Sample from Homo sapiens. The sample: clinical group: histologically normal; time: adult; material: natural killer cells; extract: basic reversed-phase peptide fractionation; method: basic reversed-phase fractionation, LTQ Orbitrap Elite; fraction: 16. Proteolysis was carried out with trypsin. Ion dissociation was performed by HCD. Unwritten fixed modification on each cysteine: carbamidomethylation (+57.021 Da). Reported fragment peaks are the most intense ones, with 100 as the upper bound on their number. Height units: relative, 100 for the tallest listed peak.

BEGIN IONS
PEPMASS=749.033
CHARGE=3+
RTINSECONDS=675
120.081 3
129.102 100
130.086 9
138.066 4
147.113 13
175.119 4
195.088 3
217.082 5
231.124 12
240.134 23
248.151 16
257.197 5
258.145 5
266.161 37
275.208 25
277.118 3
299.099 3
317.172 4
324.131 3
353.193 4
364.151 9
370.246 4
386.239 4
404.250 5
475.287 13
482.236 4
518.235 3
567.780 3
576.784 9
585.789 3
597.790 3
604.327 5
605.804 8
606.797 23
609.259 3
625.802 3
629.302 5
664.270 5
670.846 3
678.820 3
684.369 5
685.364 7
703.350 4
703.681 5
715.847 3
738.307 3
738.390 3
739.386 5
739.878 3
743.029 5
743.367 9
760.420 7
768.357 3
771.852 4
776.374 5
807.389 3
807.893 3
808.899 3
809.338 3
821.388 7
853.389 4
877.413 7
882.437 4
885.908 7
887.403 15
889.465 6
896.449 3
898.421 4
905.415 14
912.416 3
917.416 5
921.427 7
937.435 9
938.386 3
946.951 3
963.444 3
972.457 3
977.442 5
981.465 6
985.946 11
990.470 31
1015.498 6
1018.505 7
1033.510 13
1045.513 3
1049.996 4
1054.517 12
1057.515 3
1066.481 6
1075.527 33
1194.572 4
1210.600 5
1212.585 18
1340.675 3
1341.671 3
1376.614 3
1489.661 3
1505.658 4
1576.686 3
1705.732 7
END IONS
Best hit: HKSEFFEKHGEEGVEAEKK
Conf.: high
Also possible: nothing close
Formula: C99H149N27O33 | Calculated mass: 2244.0811 Da | Share of listed intensity explained: 78% | Bond coverage: 18 of 18 | Protein: Damage-control phosphatase ARMT1 (ARMT1, Q9H993) | Residues: 39-57 | Organism: Homo sapiens | Observed mass: 2244.077 Da
Peaks accounted for: [(120.08, "immonium F"), (129.10, "y1-18"), (130.09, "y1-17"), (147.11, "y1"), (195.09, "internal HG"), (217.08, "internal SE"), (240.13, "internal EK-18"), (248.15, "b2-18"), (257.20, "y2-18"), (258.15, "internal EK"), (266.16, "b2"), (275.21, "y2"), (277.12, "internal EF"), (324.13, "internal HGE"), (353.19, "b3"), (364.15, "internal SEF"), (386.24, "y3-18"), (404.25, "y3"), (475.29, "y4"), (482.24, "b4"), (576.78, "b9-18^2+"), (585.79, "b9^2+"), (597.79, "y11-18^2+"), (604.33, "y5"), (606.80, "y11^2+"), (629.30, "b5"), (670.85, "y12^2+"), (678.82, "b11^2+"), (703.35, "y18^3+"), (703.68, "y18^3+ M+1"), (743.03, "precursor-18^3+"), (743.37, "precursor-18^3+ M+1"), (760.42, "y7"), (771.85, "b13^2+"), (776.37, "b6"), (808.90, "y14^2+"), (821.39, "b14^2+"), (882.44, "y15^2+"), (885.91, "b15^2+"), (887.40, "b7-18"), (889.47, "y8"), (905.42, "b7"), (912.42, "b16-18^2+"), (921.43, "b16^2+"), (946.95, "y16^2+"), (977.44, "b17-17^2+"), (981.47, "y17-18^2+"), (985.95, "b17^2+"), (990.47, "y17^2+"), (1015.50, "b8-18"), (1018.51, "y9"), (1033.51, "b8"), (1045.51, "y18-18^2+"), (1050.00, "b18^2+"), (1054.52, "y18^2+"), (1057.52, "y10-18"), (1075.53, "y10"), (1194.57, "y11-18"), (1212.59, "y11"), (1340.68, "y12"), (1341.67, "y12 M+1")]